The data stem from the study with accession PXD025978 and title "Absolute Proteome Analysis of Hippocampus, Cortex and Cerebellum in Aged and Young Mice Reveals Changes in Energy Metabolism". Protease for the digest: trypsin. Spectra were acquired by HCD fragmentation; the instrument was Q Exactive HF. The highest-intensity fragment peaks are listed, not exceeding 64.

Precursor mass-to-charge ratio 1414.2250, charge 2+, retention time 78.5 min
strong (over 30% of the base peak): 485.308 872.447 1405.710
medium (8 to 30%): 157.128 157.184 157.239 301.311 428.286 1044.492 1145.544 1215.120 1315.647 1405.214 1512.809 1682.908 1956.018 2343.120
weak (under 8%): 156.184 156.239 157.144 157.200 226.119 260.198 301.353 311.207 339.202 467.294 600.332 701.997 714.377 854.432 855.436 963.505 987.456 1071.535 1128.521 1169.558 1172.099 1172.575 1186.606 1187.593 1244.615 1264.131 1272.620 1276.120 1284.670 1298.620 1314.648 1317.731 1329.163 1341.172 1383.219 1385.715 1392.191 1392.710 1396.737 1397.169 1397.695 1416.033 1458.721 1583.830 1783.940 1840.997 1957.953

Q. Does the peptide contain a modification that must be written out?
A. No modification to report.

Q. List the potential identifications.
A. {"GIIDSTVSEQRQVVAVTGDGTNDGPALK": "firm"}

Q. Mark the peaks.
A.
226.119  GPA internal
260.198  y2
339.202  GPAL internal
428.286  y4
485.308  y5
600.332  y6
714.377  y7
854.432  y9-H2O
855.436  y9-NH3
872.447  y9
963.505  y19^2
987.456  y10
1044.492  y11
1071.535  y21^2
1128.521  y12-NH3
1145.544  y12
1169.558  b11-NH3
1186.606  b11
1215.120  y24^2
1244.615  y13
1264.131  y25-NH3^2
1272.620  y25^2
1276.120  b26-NH3^2
1298.620  y14-NH3
1314.648  b12
1315.647  y14
1329.163  y26^2
1341.172  b27^2
1385.715  y27^2
1397.695  y15-NH3
1405.214  precursor-H2O^2
1405.710  precursor-NH3^2
1512.809  b14
1583.830  b15
1682.908  b16
1783.940  b17
1840.997  b18
1956.018  b19
2343.120  b23

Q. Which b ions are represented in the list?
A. b11, b12, b14, b15, b16, b17, b18, b19, b23 and b27.

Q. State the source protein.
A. Plasma membrane calcium-transporting ATPase 1 (Atp2b1, G5E829), residues 779 to 806.

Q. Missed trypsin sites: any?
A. The chain stayed uncut after R11, which makes 1.